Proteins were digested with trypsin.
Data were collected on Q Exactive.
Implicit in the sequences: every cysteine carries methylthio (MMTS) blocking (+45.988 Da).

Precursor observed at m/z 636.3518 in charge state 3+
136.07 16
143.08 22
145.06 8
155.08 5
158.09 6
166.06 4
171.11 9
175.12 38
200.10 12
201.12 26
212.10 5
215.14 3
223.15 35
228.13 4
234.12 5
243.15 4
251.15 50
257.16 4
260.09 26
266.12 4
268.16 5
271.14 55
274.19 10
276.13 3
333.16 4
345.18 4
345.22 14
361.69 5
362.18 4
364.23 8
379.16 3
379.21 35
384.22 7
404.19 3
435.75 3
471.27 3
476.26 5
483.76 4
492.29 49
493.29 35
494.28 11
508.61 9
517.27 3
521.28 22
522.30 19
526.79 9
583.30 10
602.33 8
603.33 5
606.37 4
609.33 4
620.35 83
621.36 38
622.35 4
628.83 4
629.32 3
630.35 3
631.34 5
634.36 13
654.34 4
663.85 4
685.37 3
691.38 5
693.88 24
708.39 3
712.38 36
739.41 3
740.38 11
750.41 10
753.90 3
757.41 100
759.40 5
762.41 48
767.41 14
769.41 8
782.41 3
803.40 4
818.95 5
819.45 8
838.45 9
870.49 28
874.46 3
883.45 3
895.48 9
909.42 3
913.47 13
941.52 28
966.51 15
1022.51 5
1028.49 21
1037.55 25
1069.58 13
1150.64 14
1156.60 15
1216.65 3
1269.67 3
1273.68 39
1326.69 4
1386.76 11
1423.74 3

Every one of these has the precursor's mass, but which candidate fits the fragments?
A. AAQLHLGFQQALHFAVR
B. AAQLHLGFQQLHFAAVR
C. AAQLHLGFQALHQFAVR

Which one? C, AAQLHLGFQALHQFAVR.

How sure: 99%
Peak labels: 143.08 b2, 158.09 y1-NH3, 171.11 internal LG, 175.12 y1, 200.10 internal AQ, 223.15 internal LH-CO, 243.15 a3, 251.15 internal LH, 257.16 y2-NH3, 266.12 internal HQ, 271.14 b3, 274.19 y2, 276.13 internal FQ, 333.16 internal GFQ, 345.22 y3, 364.23 internal LHL, 379.21 y6²⁺, 384.22 b4, 404.19 internal GFQA, 435.75 y7²⁺, 471.27 y8²⁺, 483.76 b9²⁺, 492.29 y4, 493.29 a5, 521.28 b5, 526.79 y9-NH3²⁺, 603.33 y5-NH3, 606.37 a6, 620.35 y5, 628.83 y11-NH3²⁺, 634.36 b6, 685.37 y12-NH3²⁺, 691.38 b7, 693.88 y12²⁺, 740.38 y6-NH3, 753.90 y13-NH3²⁺, 757.41 y6, 762.41 y13²⁺, 818.95 y14²⁺, 819.45 y14²⁺ 13C, 838.45 b8, 870.49 y7, 941.52 y8, 966.51 b9, 1037.55 b10, 1069.58 y9, 1150.64 b11, 1216.65 y10, 1269.67 b12-H2O, 1273.68 y11, 1386.76 y12